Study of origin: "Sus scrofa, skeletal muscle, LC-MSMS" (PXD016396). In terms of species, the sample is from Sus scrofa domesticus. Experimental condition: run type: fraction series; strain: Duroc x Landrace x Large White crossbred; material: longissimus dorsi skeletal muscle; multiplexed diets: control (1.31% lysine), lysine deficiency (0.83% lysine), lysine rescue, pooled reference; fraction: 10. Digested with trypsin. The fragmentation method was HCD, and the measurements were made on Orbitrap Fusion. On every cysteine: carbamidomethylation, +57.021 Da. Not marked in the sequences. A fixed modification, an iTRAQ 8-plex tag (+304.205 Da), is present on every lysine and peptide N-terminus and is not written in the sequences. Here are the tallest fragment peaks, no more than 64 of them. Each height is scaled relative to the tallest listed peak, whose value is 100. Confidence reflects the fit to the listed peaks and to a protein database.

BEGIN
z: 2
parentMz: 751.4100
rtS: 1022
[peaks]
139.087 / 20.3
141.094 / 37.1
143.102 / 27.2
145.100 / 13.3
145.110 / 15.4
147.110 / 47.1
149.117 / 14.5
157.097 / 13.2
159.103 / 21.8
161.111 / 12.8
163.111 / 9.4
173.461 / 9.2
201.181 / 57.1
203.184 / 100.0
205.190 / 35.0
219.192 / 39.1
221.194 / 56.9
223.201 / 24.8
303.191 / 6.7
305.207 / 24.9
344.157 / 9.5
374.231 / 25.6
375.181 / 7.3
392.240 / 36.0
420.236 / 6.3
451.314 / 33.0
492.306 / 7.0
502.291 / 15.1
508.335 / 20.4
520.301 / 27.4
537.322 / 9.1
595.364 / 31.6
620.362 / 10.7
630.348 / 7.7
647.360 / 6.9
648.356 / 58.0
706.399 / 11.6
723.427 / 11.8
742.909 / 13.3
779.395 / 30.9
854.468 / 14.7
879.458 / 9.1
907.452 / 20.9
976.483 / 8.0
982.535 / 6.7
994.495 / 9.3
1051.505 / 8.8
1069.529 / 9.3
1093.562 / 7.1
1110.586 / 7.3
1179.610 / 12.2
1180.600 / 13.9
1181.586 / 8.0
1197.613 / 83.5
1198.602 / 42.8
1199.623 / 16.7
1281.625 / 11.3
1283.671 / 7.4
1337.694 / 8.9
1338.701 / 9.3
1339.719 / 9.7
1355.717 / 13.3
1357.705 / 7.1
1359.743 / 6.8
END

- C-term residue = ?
  Lysine, K.

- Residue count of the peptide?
  Residue count: 8.

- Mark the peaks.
  b1	392.240
y1	451.314
a2	492.306
b2-H2O	502.291
y2	508.335
b2	520.301
y3	595.364
a3	620.362
b3-H2O	630.348
b3	648.356
y4-NH3	706.399
y4	723.427
p-NH3++	742.909
b4	779.395
y5	854.468
a5	879.458
b5	907.452
b6-H2O	976.483
y6	982.535
b6	994.495
b7	1051.505
y7-NH3	1093.562
y7	1110.586

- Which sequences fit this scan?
  SQQMQSGK
ID confidence: 99%

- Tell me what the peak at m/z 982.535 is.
  The signal at m/z 982.535 corresponds to y6, namely the last 6 residues (QMQSGK), charge 1+.

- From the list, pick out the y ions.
  y1, y2, y3, y4, y5, y6 and y7.